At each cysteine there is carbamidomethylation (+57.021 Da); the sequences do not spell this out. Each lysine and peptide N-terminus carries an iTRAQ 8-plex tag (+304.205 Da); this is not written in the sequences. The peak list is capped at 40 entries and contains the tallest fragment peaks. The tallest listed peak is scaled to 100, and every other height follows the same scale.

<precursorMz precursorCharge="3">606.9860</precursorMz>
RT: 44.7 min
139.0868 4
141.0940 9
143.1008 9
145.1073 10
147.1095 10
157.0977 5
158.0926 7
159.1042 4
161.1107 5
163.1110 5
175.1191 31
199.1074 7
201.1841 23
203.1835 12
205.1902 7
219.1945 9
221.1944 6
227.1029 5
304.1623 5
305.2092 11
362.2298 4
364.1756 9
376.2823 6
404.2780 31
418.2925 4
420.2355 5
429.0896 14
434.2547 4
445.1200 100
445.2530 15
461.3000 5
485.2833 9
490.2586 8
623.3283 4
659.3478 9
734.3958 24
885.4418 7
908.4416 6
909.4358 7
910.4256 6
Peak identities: 175.1191: y1 +R, 485.2833: y5, 659.3478: y7 +SS, 885.4418: y9 +PE, 404.2780: b1 +V, 734.3958: b4 +TND, 158.0926: y1-NH3, 376.2823: a1, 305.2092: intact tag
Best match: VTNDISPESSPGVGR
Reliability: 0.90
PTMs: only the fixed ones | Formula: C69[13C]7H127N22[15N]O28 | Theoretical neutral mass: 1817.9426 Da | Error: -3.5 ppm | Explained intensity: 29% | Bond coverage: 6 of 14 | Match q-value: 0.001 | Source protein: Pericentriolar material 1 (Pcm1, A0A8I5ZUW5) | Protein positions: 60-74 | Precursor neutral mass: 1817.936 Da | Order taken from the database: T2-D4, I5-S6, P7-E8, P11-G14

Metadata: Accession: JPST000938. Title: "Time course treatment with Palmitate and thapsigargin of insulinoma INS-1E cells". This one is from Rattus rattus. Experimental condition: material: INS-1E insulinoma cells; strain: INS-1E. Digestion: trypsin. The spectra come from LTQ Orbitrap Velos, and fragmentation was by HCD.